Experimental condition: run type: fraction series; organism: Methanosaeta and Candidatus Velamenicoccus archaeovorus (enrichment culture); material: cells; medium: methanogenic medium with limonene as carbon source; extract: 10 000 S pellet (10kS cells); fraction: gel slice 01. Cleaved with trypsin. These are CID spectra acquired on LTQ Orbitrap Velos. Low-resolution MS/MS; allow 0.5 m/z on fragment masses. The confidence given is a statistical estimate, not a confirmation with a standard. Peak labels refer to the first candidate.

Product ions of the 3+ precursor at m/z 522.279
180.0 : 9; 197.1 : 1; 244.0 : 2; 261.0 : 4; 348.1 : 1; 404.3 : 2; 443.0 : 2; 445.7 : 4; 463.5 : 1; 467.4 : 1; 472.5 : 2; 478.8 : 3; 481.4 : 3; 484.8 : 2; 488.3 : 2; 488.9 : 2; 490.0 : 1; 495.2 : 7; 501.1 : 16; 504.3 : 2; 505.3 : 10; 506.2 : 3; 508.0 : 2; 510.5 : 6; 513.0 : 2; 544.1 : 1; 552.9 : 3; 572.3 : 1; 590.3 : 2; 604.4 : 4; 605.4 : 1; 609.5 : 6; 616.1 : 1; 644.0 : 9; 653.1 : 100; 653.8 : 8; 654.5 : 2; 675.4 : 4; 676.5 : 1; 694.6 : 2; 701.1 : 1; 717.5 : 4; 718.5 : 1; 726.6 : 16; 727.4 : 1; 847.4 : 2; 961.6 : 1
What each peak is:
y5: 505.3
y6 +V: 604.4
y7 +A: 675.4
y9 +GD: 847.4
y11 2+ +EK: 552.9
y12 2+ +L: 609.5
y13 2+ +S: 653.1
y14 2+ +M[+15.9949]: 726.6
b2 +LM[+15.9949]: 261.0
b8 2+: 445.7
b9 2+ +A: 481.4
y13-H2O 2+: 644.0
y14-H2O 2+: 717.5
y5 isotope: 506.2
y6 isotope: 605.4
y7 isotope: 676.5
Best match: LM[+15.9949]SLEKGDAVTSVAK
How sure: 0.99
Modified residues: oxidation on M2; Calculated monoisotopic mass: 1563.8178 Da; Explained intensity: 67%; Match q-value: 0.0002; Precursor neutral mass: 1563.815 Da